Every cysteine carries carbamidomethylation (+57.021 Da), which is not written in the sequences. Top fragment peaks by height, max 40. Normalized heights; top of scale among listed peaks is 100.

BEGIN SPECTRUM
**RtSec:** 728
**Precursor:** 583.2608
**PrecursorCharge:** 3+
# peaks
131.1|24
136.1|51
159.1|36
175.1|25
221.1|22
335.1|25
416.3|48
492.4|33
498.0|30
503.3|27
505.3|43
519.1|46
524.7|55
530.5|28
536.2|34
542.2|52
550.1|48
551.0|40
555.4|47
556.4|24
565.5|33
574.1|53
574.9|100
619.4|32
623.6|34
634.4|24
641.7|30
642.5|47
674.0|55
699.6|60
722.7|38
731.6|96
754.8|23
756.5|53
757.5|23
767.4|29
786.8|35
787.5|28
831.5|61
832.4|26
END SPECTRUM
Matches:
* ASQDTM(ox)DNINHTTQR, probability 0.99
Mods: oxidation on M6
Calculated monoisotopic mass: 1746.7591 Da
Precursor mass error: +0.8 ppm
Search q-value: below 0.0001
Protein: Transmembrane protein (TGRH88_071140, A0A7J6K2Z6)
Observed mass: 1746.761 Da
Order not fixed by the main ion series: A1-S2, N8-I9, T12-Q14
Ions assigned:
731.6	y12++
674.0	y11++
756.5	y6
416.3	y10+++
550.1	y9++
642.5	y5
505.3	y4
159.1	b2
623.6	y10++
492.4	y8++
503.3	b5
175.1	y1
131.1	a2
757.5	y6 13C

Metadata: The sample was obtained from Toxoplasma gondii. Protein digestion was performed with trypsin. The mass spectrometer used for acquisition was Orbitrap Eclipse. The fragment scans are low resolution (about ±0.5 m/z).